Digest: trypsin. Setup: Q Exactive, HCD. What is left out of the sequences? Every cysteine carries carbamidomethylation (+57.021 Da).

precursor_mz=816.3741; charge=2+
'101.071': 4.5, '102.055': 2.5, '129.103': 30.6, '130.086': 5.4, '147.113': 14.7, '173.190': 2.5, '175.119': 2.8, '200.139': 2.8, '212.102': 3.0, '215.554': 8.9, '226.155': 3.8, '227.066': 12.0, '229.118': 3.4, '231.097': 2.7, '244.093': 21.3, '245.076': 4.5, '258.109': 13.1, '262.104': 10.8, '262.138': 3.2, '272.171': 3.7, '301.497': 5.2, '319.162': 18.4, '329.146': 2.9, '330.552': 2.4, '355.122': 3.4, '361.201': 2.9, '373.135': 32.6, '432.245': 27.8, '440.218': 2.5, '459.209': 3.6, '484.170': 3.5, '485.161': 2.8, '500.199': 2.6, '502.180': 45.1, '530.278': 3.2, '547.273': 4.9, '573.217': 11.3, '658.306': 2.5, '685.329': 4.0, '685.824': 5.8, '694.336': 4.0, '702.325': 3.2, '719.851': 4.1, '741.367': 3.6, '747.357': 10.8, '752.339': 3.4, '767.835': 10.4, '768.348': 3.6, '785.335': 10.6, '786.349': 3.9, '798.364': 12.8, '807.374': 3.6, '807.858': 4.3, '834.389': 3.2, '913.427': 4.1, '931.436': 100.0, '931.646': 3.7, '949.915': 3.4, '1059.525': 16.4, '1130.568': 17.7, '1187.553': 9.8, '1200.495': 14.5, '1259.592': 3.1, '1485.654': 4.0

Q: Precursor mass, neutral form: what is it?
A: 1630.734 Da, which is the difference m/z − 1.00728 multiplied by 2.

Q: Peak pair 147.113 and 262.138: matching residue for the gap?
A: The gap amounts to 115.025; the matching residue is aspartate (D) at residue mass 115.027.

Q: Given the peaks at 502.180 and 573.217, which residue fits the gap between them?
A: The residue mass of alanine (A) is 71.037, which matches the gap of 71.037.

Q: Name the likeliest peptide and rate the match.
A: [+42.0106]-SDQEAKPSAEDLGDK (prob. 99%)

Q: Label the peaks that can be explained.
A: 101.071 Imm-Q; 102.055 a1+; 129.103 y1-H2O+; 130.086 y1-NH3+; 147.113 y1+; 200.139 internal-AK; 226.155 internal-KP; 227.066 b2-H2O+; 229.118 internal-DL; 244.093 internal-DQ; 245.076 b2+; 258.109 internal-QE; 262.138 y2+; 319.162 y3+; 329.146 internal-QEA; 355.122 b3-H2O+; 373.135 b3+; 432.245 y4+; 484.170 b4-H2O+; 485.161 b4-NH3+; 500.199 internal-PSAED; 502.180 b4+; 530.278 y10++; 547.273 y5+; 573.217 b5+; 658.306 y6-H2O+; 685.329 y13-H2O++; 685.824 y13-NH3++; 694.336 y13++; 747.357 y7+; 798.364 b7+; 807.374 parent-H2O++; 807.858 parent-NH3++; 834.389 y8+; 913.427 y9-H2O+; 931.436 y9+; 1059.525 y10+; 1130.568 y11+; 1200.495 b11+; 1259.592 y12+; 1485.654 b14+

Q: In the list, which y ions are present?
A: y1, y2, y3, y4, y5, y7, y8, y9, y10, y11, y12 and y13.

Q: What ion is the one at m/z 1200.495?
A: m/z 1200.495 represents b11+, namely the first 11 residues (SDQEAKPSAED), charge 1+.

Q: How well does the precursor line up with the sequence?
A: The m/z should be 816.3734 in theory, so the error is +0.9 ppm.

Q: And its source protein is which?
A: Small ubiquitin-related modifier 1 (SUMO1, Q8QGH2, Gallus gallus), residues 2 to 16.